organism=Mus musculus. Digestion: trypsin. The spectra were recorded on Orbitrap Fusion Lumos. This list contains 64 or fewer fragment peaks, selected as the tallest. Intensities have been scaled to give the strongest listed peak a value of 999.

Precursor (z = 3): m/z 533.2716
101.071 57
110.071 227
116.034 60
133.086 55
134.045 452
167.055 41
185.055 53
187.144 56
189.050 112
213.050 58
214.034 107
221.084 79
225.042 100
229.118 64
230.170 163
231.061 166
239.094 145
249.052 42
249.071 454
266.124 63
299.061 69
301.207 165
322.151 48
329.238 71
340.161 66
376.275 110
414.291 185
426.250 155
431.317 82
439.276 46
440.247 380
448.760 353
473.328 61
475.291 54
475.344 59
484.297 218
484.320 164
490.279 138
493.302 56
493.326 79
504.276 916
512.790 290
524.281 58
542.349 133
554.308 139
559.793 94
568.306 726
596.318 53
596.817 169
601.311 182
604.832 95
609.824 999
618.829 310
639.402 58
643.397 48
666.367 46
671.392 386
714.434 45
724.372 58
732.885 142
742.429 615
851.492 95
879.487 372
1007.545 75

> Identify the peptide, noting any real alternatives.
(tmt)-ALQEAHQQTLDD, probability 0.99

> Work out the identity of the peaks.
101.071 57 imm. Q
110.071 227 imm. H
116.034 60 y1-H2O
133.086 55 none
134.045 452 y1
167.055 41 none
185.055 53 none
187.144 56 none
189.050 112 none
213.050 58 none
214.034 107 none
221.084 79 none
225.042 100 none
229.118 64 internal LD
230.170 163 whole tag
231.061 166 y2-H2O
239.094 145 none
249.052 42 none
249.071 454 y2
266.124 63 internal HQ
299.061 69 none
301.207 165 b1
322.151 48 none
329.238 71 none
340.161 66 none
376.275 110 none
414.291 185 b2
426.250 155 none
431.317 82 none
439.276 46 none
440.247 380 b6^2
448.760 353 none
473.328 61 none
475.291 54 none
475.344 59 none
484.297 218 none
484.320 164 none
490.279 138 none
493.302 56 none
493.326 79 none
504.276 916 b7^2
512.790 290 none
524.281 58 none
542.349 133 b3
554.308 139 none
559.793 94 b8-NH3^2
568.306 726 b8^2
596.318 53 none
596.817 169 none
601.311 182 none
604.832 95 none
609.824 999 b9-H2O^2
618.829 310 b9^2
639.402 58 none
643.397 48 a4
666.367 46 b10-H2O^2
671.392 386 b4
714.434 45 a5
724.372 58 b11-NH3^2
732.885 142 b11^2
742.429 615 b5
851.492 95 a6
879.487 372 b6
1007.545 75 b7

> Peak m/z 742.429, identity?
Identity of m/z 742.429: b5 - the first 5 residues (ALQEA), charge 1+.

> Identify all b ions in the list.
b1, b2, b3, b4, b5, b6, b7, b8, b9 and b11.